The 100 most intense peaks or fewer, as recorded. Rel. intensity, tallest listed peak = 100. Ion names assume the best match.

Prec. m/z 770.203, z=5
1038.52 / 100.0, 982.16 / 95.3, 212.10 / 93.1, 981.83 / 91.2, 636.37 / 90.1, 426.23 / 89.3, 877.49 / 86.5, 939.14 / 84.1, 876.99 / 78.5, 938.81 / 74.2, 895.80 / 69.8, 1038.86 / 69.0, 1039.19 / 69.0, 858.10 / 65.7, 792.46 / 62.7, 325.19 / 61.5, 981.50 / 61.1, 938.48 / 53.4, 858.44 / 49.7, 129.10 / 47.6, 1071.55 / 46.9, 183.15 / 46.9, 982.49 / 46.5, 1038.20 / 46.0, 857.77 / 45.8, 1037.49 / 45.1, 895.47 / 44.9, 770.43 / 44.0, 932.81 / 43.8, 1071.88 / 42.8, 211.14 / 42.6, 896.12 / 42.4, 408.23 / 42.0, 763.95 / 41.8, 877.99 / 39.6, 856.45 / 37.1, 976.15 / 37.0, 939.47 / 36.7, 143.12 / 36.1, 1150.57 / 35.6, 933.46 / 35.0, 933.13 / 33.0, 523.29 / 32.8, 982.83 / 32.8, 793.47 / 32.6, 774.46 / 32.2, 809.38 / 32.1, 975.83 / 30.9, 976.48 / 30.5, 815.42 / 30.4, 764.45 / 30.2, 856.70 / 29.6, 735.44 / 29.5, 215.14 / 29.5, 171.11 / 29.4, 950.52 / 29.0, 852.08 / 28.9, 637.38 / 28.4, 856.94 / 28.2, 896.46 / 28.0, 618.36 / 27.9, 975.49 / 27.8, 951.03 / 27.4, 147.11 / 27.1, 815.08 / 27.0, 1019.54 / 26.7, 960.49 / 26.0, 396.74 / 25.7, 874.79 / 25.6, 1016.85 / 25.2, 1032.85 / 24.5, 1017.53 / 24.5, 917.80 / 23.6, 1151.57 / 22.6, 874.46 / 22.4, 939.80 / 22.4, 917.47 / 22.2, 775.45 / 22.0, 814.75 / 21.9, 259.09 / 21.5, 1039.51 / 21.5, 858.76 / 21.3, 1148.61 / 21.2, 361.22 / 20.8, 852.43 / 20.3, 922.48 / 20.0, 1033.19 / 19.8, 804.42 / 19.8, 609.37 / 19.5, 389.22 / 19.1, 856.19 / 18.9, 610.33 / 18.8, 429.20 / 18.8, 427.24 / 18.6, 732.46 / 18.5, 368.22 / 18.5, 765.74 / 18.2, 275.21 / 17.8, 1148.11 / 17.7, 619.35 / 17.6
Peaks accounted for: 147.11 [y1]; 275.21 [y2]; 732.46 [y7]; 763.95 [y14++]; 876.99 [y16++]; 950.52 [y17++]; 1148.11 [y21++]; 765.74 [y21+++]; 814.75 [y22+++]; 857.77 [y23+++]; 895.47 [y24+++]; 938.48 [y25+++]; 981.50 [y26+++]; 1038.20 [y28+++]; 212.10 [b2]; 325.19 [b3]; 426.23 [b4]; 523.29 [b5]; 636.37 [b6]; 735.44 [b7]; 792.46 [b8]; 129.10 [y1-H2O]; 408.23 [b4-H2O]; 618.36 [b6-H2O]; 619.35 [b6-NH3]; 774.46 [b8-H2O]; 775.45 [b8-NH3]; 143.12 [GL-CO internal]; 171.11 [GL internal]; 183.15 [PL-CO internal]; 211.14 [PL internal]; 215.14 [LT internal]; 259.09 [EE internal]; 429.20 [GLEE internal]; 609.37 [PLVGLE internal]; 427.24 [b4 isotope]; 637.38 [b6 isotope]; 764.45 [y14++ isotope]; 793.47 [b8 isotope]; 815.08 [y22+++ isotope]; 815.42 [y22+++ 2nd isotope]; 858.10 [y23+++ isotope]; 858.44 [y23+++ 2nd isotope]; 877.49 [y16++ isotope]; 877.99 [y16++ 2nd isotope]; 895.80 [y24+++ isotope]; 896.12 [y24+++ 2nd isotope]; 896.46 [y24+++ 3rd isotope]; 938.81 [y25+++ isotope]; 939.14 [y25+++ 2nd isotope]; 939.47 [y25+++ 3rd isotope]; 951.03 [y17++ isotope]; 981.83 [y26+++ isotope]; 982.16 [y26+++ 2nd isotope]; 982.49 [y26+++ 3rd isotope]; 1148.61 [y21++ isotope]
Best match: PNLTPLVGLEELEM[Oxidation]SGNHFPEIRPGSFHGLSSLKK, confident
Modified residues: oxidation on M14 | Calculated monoisotopic mass: 3845.9774 Da | Source protein: Leucine-rich repeat-containing protein 4 (LRRC4, Q9HBW1) | Neutral mass: 3845.979 Da | Order taken from the database: P1-N2, S15-H18, P20-E21, I22-H28, G29-L33

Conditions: Species sampled: Homo sapiens. Fragmentation mode: HCD.